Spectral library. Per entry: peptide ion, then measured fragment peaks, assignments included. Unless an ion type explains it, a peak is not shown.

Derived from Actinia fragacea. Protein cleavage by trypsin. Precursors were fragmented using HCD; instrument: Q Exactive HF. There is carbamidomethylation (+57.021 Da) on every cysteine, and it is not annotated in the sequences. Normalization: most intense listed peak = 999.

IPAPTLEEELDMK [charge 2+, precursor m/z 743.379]
102.0555 157 imm(E)
104.0534 456 imm(M)
129.1026 367 y1-H2O
130.0866 139 y1-NH3
141.1025 333 PA-CO internal
147.1130 343 y1
169.0976 424 PA internal
171.1131 152 PT-CO internal
183.1497 343 a2
199.1084 160 PT internal
201.1235 152 LD-CO internal
211.1446 548 b2
215.1392 180 TL internal
229.1186 165 LD internal
243.1339 149 LE internal
247.0750 102 DM internal
278.1537 485 y2
282.1812 320 b3
602.7919 999 y10++
638.3086 97 y11++
686.8369 261 y12++
699.3184 107 PTLEEE internal
764.3474 148 y6
893.3924 253 y7
980.4805 90 b9
1006.4788 234 y8
1107.5214 271 y9
1204.5760 934 y10
1208.5997 153 b11
1275.6127 378 y11
1372.6627 168 y12
Confidence: very strong, 99%

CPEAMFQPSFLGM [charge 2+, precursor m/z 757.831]
101.0713 114 imm(Q)
104.0533 211 imm(M)
120.0811 999 imm(F)
150.0584 225 y1
207.0799 253 y2
298.1393 102 PEA internal
314.1508 158 PSF-H2O internal
318.1812 74 FLG internal
320.1636 78 y3
332.1610 189 PSF internal
387.1327 137 b3
445.2445 80 PSFL internal
458.1701 207 b4
589.2100 357 b5
651.3157 144 y6
704.3041 65 PEAMFQ internal
736.2794 263 b6
864.3358 621 b7
1030.4111 204 b9-H2O
1048.4167 69 b9
Confidence: very strong, 99%